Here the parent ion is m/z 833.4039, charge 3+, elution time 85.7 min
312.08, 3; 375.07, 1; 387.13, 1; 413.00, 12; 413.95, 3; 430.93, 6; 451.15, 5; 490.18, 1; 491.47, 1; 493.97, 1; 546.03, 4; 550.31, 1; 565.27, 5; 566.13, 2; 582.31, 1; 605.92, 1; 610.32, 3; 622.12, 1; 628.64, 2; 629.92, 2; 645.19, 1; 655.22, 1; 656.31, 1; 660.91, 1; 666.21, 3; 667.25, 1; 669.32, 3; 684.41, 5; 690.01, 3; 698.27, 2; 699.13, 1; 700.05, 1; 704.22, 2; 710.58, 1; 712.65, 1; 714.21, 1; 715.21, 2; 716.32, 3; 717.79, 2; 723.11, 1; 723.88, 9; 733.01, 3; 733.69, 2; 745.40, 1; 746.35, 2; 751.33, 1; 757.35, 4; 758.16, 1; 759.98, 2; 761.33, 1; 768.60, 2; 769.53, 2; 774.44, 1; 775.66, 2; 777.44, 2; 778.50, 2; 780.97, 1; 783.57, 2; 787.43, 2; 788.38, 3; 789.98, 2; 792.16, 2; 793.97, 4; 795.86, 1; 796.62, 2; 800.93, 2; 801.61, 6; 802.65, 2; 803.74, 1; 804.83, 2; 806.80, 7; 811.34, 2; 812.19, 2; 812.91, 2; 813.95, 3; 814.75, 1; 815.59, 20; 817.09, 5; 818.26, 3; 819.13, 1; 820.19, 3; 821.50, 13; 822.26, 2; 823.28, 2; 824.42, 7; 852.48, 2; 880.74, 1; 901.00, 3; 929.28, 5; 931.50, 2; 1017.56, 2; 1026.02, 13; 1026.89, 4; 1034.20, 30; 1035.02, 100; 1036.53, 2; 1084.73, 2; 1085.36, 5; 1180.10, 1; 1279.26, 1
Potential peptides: {"[Acetyl]-ADTTPNGPQGAGAVQFM[Oxidation]MTNK[TMTpro]": 0.65, "[Acetyl]-ADTTPNGPQGAGAVQFMM[Oxidation]TNK[TMTpro]": 0.30}
Source protein: Transmembrane protein 33 (TMEM33, P57088)
Residues: 2-22
Organism: Homo sapiens
Precursor neutral mass: 2497.190 Da
Explained peaks for the first candidate:
1035.02: y17++
413.00: b4-H2O
723.88: y10++
430.93: b4
565.27: y2
451.15: y1
666.21: y3
610.32: y7++
413.95: b4-H2O M+1
312.08: b3-H2O
566.13: y2 M+1
667.25: y3 M+1

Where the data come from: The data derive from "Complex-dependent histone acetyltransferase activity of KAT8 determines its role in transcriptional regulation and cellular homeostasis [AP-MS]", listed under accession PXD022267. Source organism: Homo sapiens. Experimental condition: strain: THP-1; material: cells, anti-FLAG immunoprecipitate; treatment: anti-FLAG pull-down; mixed bait: parental, FLAG-KANSL2, FLAG-KANSL3, FLAG-KAT8. Digestion enzyme: trypsin. Setup: Orbitrap Fusion Lumos, CID. Fragment masses are of low resolution, good to about 0.5 m/z.